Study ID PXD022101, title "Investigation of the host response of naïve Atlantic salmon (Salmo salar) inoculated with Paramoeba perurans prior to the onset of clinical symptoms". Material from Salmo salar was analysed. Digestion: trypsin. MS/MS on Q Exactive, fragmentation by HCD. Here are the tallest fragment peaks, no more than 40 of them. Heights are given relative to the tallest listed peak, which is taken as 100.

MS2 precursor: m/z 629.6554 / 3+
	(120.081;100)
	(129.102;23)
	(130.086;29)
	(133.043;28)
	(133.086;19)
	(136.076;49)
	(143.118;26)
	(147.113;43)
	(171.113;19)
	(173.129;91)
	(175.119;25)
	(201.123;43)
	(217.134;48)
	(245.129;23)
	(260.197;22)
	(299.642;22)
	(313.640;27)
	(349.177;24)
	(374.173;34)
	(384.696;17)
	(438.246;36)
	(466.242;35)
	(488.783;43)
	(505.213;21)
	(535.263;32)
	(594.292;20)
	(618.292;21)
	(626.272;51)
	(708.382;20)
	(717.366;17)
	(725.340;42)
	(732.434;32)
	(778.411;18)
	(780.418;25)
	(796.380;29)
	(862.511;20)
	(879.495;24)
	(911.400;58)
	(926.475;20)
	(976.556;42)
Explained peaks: {"147.113": "y1+ +K", "260.197": "y2+ +L", "732.434": "y6+", "879.495": "y7+ +F", "976.556": "y8+ +P", "488.783": "y8++", "466.242": "b4+", "626.272": "b5+ +C(cam)", "313.640": "b5++", "725.340": "b6+ +V", "796.380": "b7+ +A", "911.400": "b8+ +D", "129.102": "y1-H2O+", "130.086": "y1-NH3+", "438.246": "a4+", "143.118": "internal GI-CO", "171.113": "internal GI", "217.134": "internal PF-CO", "245.129": "internal PF", "374.173": "internal PFE", "505.213": "internal PFEM", "618.292": "internal PFEMI", "717.366": "internal PFEMIV", "120.081": "F immonium", "133.043": "C(cam) immonium"}
Rank 1: (cam)-THGIC(cam)VADPFEMIVLK [40%]; or TH(cam)GIC(cam)VADPFEMIVLK [35%]